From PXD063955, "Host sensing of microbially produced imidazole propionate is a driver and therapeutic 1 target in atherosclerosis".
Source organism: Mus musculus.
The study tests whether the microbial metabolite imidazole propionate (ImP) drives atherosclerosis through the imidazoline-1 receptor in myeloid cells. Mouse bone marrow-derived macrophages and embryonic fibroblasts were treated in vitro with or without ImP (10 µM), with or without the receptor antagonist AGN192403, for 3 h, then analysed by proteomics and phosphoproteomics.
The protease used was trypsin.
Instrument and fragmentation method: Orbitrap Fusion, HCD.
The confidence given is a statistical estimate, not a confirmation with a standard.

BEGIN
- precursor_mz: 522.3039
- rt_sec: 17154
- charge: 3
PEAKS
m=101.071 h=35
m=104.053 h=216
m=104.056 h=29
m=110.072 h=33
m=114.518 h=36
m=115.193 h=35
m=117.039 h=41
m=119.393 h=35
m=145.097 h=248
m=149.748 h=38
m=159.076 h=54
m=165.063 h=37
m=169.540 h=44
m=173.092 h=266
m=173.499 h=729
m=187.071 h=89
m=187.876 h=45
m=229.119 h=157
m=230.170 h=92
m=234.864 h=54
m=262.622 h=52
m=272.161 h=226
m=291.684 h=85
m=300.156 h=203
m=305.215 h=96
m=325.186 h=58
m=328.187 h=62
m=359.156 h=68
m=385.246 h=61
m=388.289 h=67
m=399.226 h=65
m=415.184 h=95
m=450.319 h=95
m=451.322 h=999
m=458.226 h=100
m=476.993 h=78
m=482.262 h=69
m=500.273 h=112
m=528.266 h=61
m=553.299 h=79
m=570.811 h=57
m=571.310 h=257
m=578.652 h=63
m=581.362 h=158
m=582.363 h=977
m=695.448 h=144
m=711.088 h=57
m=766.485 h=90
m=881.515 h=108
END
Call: TAVLDAIDALMK(tmtpro)
Confidence: 0.99
Mods: a TMTpro tag on K12
Elemental formula: C63[13C]7H122N14[15N]2O21S
Error: +2.0 ppm
Backbone bonds with an ion: 10 of 11
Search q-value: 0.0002
Protein: Ran GTPase-activating protein 1 (Rangap1, P46061)
Position in protein: 490-501
Measured neutral mass: 1563.890 Da
Residues whose order the peaks leave open: T1-A2
Assignments: 104.053: immonium M; 145.097: a2; 159.076: internal DA-CO; 173.092: b2; 187.071: internal DA; 229.119: internal LD; 272.161: b3; 291.684: y2++; 300.156: internal LDA; 305.215: tag ion; 328.187: internal VLD; 385.246: b4; 399.226: internal AVLD; 415.184: internal DAID; 451.322: y1; 482.262: b5-H2O; 500.273: b5; 553.299: b6-H2O; 571.310: b6; 582.363: y2; 695.448: y3; 766.485: y4; 881.515: y5